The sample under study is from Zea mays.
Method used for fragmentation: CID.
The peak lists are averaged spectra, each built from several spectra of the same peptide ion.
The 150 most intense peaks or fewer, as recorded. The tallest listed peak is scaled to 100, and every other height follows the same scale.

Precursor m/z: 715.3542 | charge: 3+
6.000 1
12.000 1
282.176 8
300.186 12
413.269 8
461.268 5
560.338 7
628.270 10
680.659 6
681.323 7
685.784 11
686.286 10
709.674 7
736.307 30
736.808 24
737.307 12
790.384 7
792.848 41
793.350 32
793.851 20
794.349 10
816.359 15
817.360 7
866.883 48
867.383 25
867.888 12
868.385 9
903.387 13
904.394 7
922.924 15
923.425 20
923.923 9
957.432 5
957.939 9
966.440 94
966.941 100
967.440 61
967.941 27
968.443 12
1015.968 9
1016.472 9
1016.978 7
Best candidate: LVSLFITDTGGHSPSYMYR - 99%
Formula: C97H146N24O29S
Theoretical neutral mass: 2143.0408 Da
Backbone bonds with an ion: 10 of 18
Annotation: 816.359 is y6 | 903.387 is y7 | 628.270 is y11^2 | 685.784 is y12^2 | 736.307 is y13^2 | 792.848 is y14^2 | 922.924 is y16^2 | 966.440 is y17^2 | 1015.968 is y18^2 | 300.186 is b3 | 413.269 is b4 | 560.338 is b5 | 957.432 is y17-H2O^2 | 282.176 is b3-H2O | 709.674 is p-NH3^3 | 461.268 is internal SLFI | 686.286 is y12^2+i | 736.808 is y13^2+i | 737.307 is y13^2+2i | 793.350 is y14^2+i | 793.851 is y14^2+2i | 794.349 is y14^2+3i | 817.360 is y6+i | 904.394 is y7+i | 923.425 is y16^2+i | 923.923 is y16^2+2i | 957.939 is y17-H2O^2+i | 966.941 is y17^2+i | 967.440 is y17^2+2i | 967.941 is y17^2+3i | 1016.472 is y18^2+i | 1016.978 is y18^2+2i